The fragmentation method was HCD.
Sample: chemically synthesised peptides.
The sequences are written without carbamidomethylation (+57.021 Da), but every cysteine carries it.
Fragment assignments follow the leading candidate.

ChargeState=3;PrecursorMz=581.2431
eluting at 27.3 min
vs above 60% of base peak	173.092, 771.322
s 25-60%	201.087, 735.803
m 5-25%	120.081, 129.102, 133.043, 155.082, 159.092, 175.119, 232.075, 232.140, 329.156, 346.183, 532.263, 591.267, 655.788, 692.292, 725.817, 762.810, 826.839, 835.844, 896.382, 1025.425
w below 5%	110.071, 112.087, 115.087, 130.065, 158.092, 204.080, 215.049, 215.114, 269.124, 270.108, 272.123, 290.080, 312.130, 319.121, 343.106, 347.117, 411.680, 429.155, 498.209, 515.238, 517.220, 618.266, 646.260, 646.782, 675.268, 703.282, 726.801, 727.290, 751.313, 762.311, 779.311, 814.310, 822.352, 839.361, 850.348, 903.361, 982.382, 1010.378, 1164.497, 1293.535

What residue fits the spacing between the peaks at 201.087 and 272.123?
Here the gap is 71.036, a match for alanine (A) with its residue mass of 71.037.

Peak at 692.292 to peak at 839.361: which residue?
The match is phenylalanine (F): gap 147.069, residue mass 147.068.

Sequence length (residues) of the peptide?
A total of 14 residues.

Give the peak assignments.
{"175.119": "y1 +R", "232.140": "y2 +G", "346.183": "y3 +N", "532.263": "y4 +W", "692.292": "y5 +C", "839.361": "y6 +F", "896.382": "y7 +G", "1025.425": "y8 +E", "591.267": "y9++ +R", "655.788": "y10++ +E", "735.803": "y11++ +C", "771.322": "y12++ +A", "835.844": "y13++ +E", "201.087": "b2 +AE", "272.123": "b3 +A", "903.361": "b8", "158.092": "y1-NH3", "215.114": "y2-NH3", "329.156": "y3-NH3", "515.238": "y4-NH3", "675.268": "y5-NH3", "1164.497": "y9-NH3", "1293.535": "y10-NH3", "646.782": "y10-H2O++", "726.801": "y11-H2O++", "727.290": "y11-NH3++", "762.311": "y12-H2O++", "762.810": "y12-NH3++", "826.839": "y13-H2O++", "173.092": "a2", "204.080": "int(AC-CO)", "232.075": "int(AC)", "290.080": "int(CE)", "319.121": "int(CW-CO)", "347.117": "int(CW)", "517.220": "int(ACER)", "112.087": "imm. R-NH3", "120.081": "imm. F", "133.043": "imm. C(cam)", "159.092": "imm. W"}

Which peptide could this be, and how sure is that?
{"AEACEREGFCWNGR": 0.99}

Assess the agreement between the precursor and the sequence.
The theoretical value, m/z 581.2438, yields a relative error of -1.3 ppm.